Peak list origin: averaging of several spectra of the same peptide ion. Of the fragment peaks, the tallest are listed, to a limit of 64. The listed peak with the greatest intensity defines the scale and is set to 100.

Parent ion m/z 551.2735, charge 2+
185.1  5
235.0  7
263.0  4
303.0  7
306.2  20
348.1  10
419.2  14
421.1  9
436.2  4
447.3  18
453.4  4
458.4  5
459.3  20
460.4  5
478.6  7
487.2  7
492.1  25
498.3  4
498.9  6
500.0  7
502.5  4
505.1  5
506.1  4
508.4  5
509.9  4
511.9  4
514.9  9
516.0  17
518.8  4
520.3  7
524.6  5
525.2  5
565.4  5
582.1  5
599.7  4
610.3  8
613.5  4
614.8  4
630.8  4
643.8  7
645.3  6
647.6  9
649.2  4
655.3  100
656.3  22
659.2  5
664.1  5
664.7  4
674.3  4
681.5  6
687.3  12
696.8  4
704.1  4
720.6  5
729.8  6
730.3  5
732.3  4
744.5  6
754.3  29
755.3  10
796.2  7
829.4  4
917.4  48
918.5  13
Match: LAYVYADMR
Confidence: 99%
Modifications: none
Explained intensity: 58%
Organism: Schizosaccharomyces pombe
What each peak is:
| m/z | ion |
|---|---|
| 306.2 | y(2) |
| 421.1 | y(3) |
| 492.1 | y(4) |
| 655.3 | y(5) |
| 754.3 | y(6) |
| 917.4 | y(7) |
| 459.3 | y(7)++ |
| 185.1 | b(2) |
| 348.1 | b(3) |
| 447.3 | b(4) |
| 610.3 | b(5) |
| 681.5 | b(6) |
| 419.2 | a(4) |
| 656.3 | y(5) isotope |
| 755.3 | y(6) isotope |
| 918.5 | y(7) isotope |

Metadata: The specimen is from Schizosaccharomyces pombe. Acquired with CID fragmentation. MS2 resolution: low (0.5 m/z tolerance).